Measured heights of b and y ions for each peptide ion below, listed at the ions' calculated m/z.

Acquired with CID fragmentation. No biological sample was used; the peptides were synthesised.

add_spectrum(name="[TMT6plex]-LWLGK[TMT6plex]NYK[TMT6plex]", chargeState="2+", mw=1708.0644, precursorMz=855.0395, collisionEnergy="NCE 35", Mz=np.array([343.254, 376.276, 505.824, 528.852, 529.334, 534.334, 539.339, 585.874, 590.876, 642.418, 653.382, 667.405, 683.916, 699.439, 1010.640, 1056.697, 1067.661, 1170.740, 1180.745, 1333.803, 1366.825]), abundance=np.array([37, 43, 4, 6, 48, 16, 13, 10, 14, 39, 41, 12, 100, 34, 14, 17, 94, 16, 50, 17, 57]), ann=["b1", "y1", "y4 2+", "b5 2+", "b2", "y5 2+", "y2", "b6 2+", "y6 2+", "b3", "y3", "b7 2+", "y7 2+", "b4", "y4", "b5", "y5", "b6", "y6", "b7", "y7"])

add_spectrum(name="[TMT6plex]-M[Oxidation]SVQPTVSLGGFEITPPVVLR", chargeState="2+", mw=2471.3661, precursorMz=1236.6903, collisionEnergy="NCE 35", Mz=np.array([563.306, 680.445, 691.365, 781.493, 894.577, 988.534, 1023.620, 1188.650, 1284.731, 1397.815, 1484.847, 1583.916, 1691.888, 1782.016, 1792.935, 1910.075]), abundance=np.array([10, 60, 30, 20, 20, 10, 10, 10, 30, 10, 50, 10, 10, 100, 30, 20]), ann=["b3", "y6", "b4", "y7", "y8", "b7", "y9", "b9", "y12", "y13", "y14", "y15", "b14", "y17", "b15", "y18"])

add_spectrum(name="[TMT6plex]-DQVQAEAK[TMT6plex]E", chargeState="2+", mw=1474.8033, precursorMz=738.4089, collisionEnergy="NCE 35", Mz=np.array([345.197, 388.721, 473.256, 505.318, 566.314, 572.324, 576.355, 664.882, 700.383, 705.398, 771.420, 776.435, 900.462, 904.494, 971.500, 1003.562, 1131.621]), abundance=np.array([51, 13, 54, 27, 3, 48, 77, 100, 63, 69, 30, 50, 66, 50, 26, 36, 35]), ann=["b1", "y5 2+", "b2", "y2", "y8 2+", "b3", "y3", "b8 2+", "b4", "y4", "b5", "y5", "b6", "y6", "b7", "y7", "y8"])

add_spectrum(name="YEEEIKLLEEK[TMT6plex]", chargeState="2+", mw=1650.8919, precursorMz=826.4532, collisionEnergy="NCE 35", Mz=np.array([376.276, 505.318, 574.298, 615.879, 634.361, 638.819, 680.400, 744.922, 747.445, 792.377, 905.461, 1018.546, 1101.708, 1147.588, 1230.751, 1276.631]), abundance=np.array([43, 38, 3, 1, 16, 5, 1, 7, 100, 6, 52, 6, 2, 12, 1, 17]), ann=["y1", "y2", "b9 2+", "y8 2+", "y3", "b10 2+", "y9 2+", "y10 2+", "y4", "b6", "b7", "b8", "y7", "b9", "y8", "b10"])

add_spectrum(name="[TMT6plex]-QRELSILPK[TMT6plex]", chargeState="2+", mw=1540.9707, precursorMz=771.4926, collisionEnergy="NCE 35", Mz=np.array([358.229, 376.276, 393.768, 422.248, 473.328, 478.790, 514.330, 514.831, 535.332, 583.858, 586.413, 592.882, 643.372, 699.497, 756.457, 786.529, 843.489, 899.613, 956.573, 1028.655, 1069.657, 1166.709, 1184.756]), abundance=np.array([3, 20, 1, 1, 100, 1, 7, 3, 2, 10, 17, 7, 7, 4, 9, 4, 4, 7, 19, 10, 74, 3, 11]), ann=["b1", "y1", "y5 2+", "b5 2+", "y2", "b6 2+", "b2", "y7 2+", "b7 2+", "b8 2+", "y3", "y8 2+", "b3", "y4", "b4", "y5", "b5", "y6", "b6", "y7", "b7", "b8", "y8"])